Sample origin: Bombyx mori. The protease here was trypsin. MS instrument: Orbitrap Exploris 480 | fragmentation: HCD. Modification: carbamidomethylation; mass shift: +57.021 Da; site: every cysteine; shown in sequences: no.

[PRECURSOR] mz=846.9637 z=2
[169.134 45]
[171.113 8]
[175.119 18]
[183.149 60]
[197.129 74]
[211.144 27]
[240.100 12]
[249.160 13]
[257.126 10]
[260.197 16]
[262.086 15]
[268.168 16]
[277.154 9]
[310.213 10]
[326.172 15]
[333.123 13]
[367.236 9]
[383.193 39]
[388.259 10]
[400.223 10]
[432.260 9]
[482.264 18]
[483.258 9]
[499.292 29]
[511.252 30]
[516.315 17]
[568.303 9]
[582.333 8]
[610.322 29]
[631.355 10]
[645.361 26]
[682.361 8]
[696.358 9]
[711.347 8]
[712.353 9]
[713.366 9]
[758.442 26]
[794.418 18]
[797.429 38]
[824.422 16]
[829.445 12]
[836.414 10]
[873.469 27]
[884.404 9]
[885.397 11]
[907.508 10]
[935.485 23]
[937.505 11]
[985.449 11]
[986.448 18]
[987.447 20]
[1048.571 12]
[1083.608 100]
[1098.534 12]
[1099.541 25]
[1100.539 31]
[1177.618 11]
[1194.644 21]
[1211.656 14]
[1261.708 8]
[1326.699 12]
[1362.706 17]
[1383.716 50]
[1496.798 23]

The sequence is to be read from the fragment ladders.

Taking the precursor at m/z 846.9637 with its charge of 2+, we get a neutral mass of 1691.913 Da.

y ladder (C-terminus first), start = water + proton (19.018):
y2 260.197: +241.179 = a gap that fits K + L/I (order open)
y3 388.259: +128.062 = Q
y4 516.315: +128.056 = Q
y5 645.361: +129.046 = E
y6 758.442: +113.081 = L/I
y7 873.469: +115.027 = D
y9 1083.608: +210.139 = a gap that fits L/I + P (order open)
y10 1211.656: +128.048 = Q
y11 1326.699: +115.043 = D
y12 1383.716: +57.017 = G
y13 1496.798: +113.082 = L/I
From the last y ion up to MH+: 196.12 = a gap that fits P + V (order open)

b series from the N-terminal end, starting value H+ (1.007):
b2 197.129: +196.122 = a gap that fits P + V (order open)
b3 310.213: +113.084 = L/I
b4 367.236: +57.023 = G
b5 482.264: +115.028 = D
b6 610.322: +128.058 = Q
b ion 935.485: +325.163 = an unresolved gap
b ion 1048.571: +113.086 = L/I
b ion 1177.618: +129.047 = E

Together the steps give {196.122}LGDQ{210.139}DLEQQ{241.179}, with each open stretch written as its mass. Any L could be I.

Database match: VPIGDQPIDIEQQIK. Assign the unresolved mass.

The gap of 196.122 is VP, calculated 196.121.
The gap of 210.139 is PI, calculated 210.137.
The gap of 241.179 is IK, calculated 241.179.
The whole peptide comes to 1691.909 Da, against 1691.913 measured.

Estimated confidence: very high
Fragment ions: 169.134 -> a2, 171.113 -> IG internal, 183.149 -> PI-28 internal, 197.129 -> b2, 211.144 -> PI internal, 257.126 -> QQ internal, 260.197 -> y2, 268.168 -> PIG internal, 310.213 -> b3, 326.172 -> PID internal, 367.236 -> b4, 383.193 -> PIGD internal, 388.259 -> y3, 482.264 -> b5, 499.292 -> y4-17, 511.252 -> PIGDQ internal, 516.315 -> y4, 568.303 -> PIDIE internal, 610.322 -> b6, 645.361 -> y5, 696.358 -> PIDIEQ internal, 758.442 -> y6, 797.429 -> y14^2, 873.469 -> y7, 935.485 -> b9, 1048.571 -> b10, 1083.608 -> y9, 1177.618 -> b11, 1194.644 -> y10-17, 1211.656 -> y10, 1326.699 -> y11, 1383.716 -> y12, 1496.798 -> y13